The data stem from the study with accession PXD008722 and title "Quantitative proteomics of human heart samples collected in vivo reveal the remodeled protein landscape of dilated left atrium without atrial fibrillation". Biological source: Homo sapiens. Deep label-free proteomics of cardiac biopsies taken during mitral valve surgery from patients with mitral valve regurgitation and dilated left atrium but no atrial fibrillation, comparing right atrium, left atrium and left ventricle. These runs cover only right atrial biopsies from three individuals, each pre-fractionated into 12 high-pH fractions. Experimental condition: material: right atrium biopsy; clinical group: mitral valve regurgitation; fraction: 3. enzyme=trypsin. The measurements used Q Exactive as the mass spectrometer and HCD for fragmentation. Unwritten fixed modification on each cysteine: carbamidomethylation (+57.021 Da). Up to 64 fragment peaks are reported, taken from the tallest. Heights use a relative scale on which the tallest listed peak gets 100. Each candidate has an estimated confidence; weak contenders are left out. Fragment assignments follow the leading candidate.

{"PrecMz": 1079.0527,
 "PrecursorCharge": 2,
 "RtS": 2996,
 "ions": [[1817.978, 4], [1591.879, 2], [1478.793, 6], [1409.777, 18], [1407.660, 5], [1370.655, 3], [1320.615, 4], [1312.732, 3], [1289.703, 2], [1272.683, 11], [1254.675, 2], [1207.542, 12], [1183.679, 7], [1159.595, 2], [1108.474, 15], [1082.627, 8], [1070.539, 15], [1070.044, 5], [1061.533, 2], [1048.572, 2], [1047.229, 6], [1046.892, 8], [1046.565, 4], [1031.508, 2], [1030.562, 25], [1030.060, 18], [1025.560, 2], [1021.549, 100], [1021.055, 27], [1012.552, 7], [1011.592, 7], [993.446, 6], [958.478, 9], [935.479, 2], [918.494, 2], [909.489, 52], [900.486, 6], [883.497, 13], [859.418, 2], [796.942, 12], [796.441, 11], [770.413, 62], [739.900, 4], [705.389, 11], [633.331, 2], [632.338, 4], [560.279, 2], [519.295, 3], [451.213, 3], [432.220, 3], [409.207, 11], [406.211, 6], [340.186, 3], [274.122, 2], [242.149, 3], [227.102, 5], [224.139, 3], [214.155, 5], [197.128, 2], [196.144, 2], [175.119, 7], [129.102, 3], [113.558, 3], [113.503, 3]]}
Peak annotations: y1+ +R at 175.119; y3+ +QE at 432.220; y4+ +Q at 560.279; y6+ +PL at 770.413; y7+ +I at 883.497; y8+ +K at 1011.592; y9+ +A at 1082.627; y10+ +T at 1183.679; y11+ +E at 1312.732; y12+ +P at 1409.777; y12++ at 705.389; y16++ at 958.478; b2+ +QL at 242.149; y13-H3PO4+ at 1478.793; y13-H3PO4++ at 739.900; y14-H3PO4+ at 1591.879; y14-H3PO4++ at 796.441; y16-H3PO4+ at 1817.978; y16-H3PO4++ at 909.489; b2-H2O+ at 224.139; b4-NH3+ at 451.213; b12-H3PO4+ at 1289.703; b12-NH3+ at 1370.655; a2+ at 214.155; p-H3PO4++ at 1030.060; p-H2O++ at 1070.044; p-NH3++ at 1070.539; internal-PE at 227.102; internal-LPE at 340.186; y14-H3PO4++ isotope at 796.942; p-H3PO4++ isotope at 1030.562
Candidate: QLPELS(+79.97)PETAKIPLQQER
Estimated probability: 99%
Chemical formula: C91H154N25O33P | Calculated mass: 2156.0878 Da | Cleavages seen: 11 of 17 | From protein: Isoform 10 of Sorbin and SH3 domain-containing protein 2 (SORBS2, O94875-10) | Position in protein: 131-148 | Organism: Homo sapiens | Measured neutral mass: 2156.091 Da | Order not shown by the fragments: Q1-L2, P3-S6, P13-L14, Q16-E17